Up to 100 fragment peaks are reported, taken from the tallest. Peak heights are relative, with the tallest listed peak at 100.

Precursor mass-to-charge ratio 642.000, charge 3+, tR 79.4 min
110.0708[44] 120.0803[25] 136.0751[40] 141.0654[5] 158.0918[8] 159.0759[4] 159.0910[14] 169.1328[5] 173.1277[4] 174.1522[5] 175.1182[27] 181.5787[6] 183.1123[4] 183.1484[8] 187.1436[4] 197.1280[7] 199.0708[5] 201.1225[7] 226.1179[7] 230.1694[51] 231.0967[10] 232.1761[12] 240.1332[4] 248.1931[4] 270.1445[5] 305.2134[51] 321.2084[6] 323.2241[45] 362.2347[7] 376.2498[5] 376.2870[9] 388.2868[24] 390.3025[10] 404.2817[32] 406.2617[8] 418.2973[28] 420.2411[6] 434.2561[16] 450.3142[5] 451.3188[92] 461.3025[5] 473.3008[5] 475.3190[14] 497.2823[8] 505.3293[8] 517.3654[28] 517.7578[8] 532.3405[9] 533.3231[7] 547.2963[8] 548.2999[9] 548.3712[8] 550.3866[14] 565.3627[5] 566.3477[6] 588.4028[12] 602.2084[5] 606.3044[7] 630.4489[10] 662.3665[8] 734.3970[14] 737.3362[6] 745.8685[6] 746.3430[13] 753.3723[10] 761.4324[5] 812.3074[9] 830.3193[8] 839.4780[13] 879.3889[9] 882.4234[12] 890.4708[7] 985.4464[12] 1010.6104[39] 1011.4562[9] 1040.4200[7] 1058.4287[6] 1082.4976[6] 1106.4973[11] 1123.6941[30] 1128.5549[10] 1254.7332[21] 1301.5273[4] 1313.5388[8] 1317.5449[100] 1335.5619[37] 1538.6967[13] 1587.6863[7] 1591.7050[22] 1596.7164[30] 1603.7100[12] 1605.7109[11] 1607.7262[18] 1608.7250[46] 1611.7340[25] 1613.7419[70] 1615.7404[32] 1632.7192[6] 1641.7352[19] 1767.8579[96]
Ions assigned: y1 at 451.3188; cleaved tag at 305.2134; b1 at 434.2561; b3 at 662.3665; y6++ at 517.7578; a1 at 406.2617; a2 at 505.3293; b2 at 533.3231; b5 at 890.4708; y10++ at 745.8685; y2 at 566.3477; b4 at 761.4324
Call: [+304.2071]-EVEVEVESMDK[+304.2071], carrying a sodium ion in place of a proton (+21.982 Da) at an undetermined site, 40%

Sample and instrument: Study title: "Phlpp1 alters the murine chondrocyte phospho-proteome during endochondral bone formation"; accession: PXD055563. organism=Mus musculus. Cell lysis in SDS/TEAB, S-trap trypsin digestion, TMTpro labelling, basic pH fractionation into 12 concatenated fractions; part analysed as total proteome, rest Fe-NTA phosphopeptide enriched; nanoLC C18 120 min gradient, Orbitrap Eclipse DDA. Peptides were produced with trypsin as the protease.